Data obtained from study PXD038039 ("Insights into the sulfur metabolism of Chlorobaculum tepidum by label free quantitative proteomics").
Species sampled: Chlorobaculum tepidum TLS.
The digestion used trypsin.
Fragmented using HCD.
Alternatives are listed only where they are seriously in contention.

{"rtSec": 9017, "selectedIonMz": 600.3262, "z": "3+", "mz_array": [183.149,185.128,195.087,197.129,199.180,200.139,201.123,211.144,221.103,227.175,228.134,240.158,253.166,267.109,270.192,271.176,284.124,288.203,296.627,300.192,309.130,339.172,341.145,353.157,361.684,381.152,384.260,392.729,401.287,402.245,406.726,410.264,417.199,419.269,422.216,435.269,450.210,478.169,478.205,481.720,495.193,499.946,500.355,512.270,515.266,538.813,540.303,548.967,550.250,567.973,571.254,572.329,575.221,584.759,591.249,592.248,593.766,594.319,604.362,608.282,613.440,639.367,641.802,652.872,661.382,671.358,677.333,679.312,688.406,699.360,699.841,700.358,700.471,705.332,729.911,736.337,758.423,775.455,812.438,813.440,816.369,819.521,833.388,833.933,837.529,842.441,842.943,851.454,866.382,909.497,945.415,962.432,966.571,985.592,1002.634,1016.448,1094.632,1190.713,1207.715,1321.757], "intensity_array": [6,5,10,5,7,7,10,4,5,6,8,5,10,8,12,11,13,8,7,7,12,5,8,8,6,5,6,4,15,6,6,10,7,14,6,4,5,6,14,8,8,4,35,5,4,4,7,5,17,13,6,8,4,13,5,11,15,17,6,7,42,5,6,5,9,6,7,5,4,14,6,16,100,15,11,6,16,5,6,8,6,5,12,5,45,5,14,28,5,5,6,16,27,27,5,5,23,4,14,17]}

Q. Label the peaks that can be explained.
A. y2 +IR (288.203), y3 +L (401.287), y4 +V (500.355), y5 +I (613.440), y6 +S (700.471), y7 +H (837.529), y7^2 (419.269), y8 +E (966.571), y9 +Q (1094.632), y10 +L (1207.715), y10^2 (604.362), y11 +N (1321.757), y11^2 (661.382), y12^2 +H (729.911), y13^2 +G (758.423), y14^3 +E (548.967), y15^2 +G (851.454), y15^3 (567.973), b3 +PGE (284.124), b4 +G (341.145), b5 +H (478.205), b6 +N (592.248), b6^2 (296.627), b7 +L (705.332), b8 +Q (833.388), b8^2 (417.199), b9 +E (962.432), b9^2 (481.720), b10^2 +H (550.250), b11^2 +S (593.766), b13^2 +IV (699.841), y2-H2O (270.192), y2-NH3 (271.176), y3-NH3 (384.260), y7-H2O (819.521), y7-H2O^2 (410.264), y9-H2O^2 (538.813), y11-NH3^2 (652.872), y15-NH3^2 (842.943), b6-NH3 (575.221), b8-NH3 (816.369), b11-H2O^2 (584.759), a5 (450.210), a7 (677.333), precursor-H2O^3 (594.319), internal GH (195.087), internal LI-CO (199.180), internal NL-CO (200.139), internal SI (201.123), internal LI (227.175), internal NL (228.134), internal EH (267.109), internal SIV (300.192), internal GHN (309.130), internal GEGH (381.152), internal GHNL (422.216)

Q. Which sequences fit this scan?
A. PGEGHNLQEHSIVLIR
Certainty: 0.99
Competing matches: n/a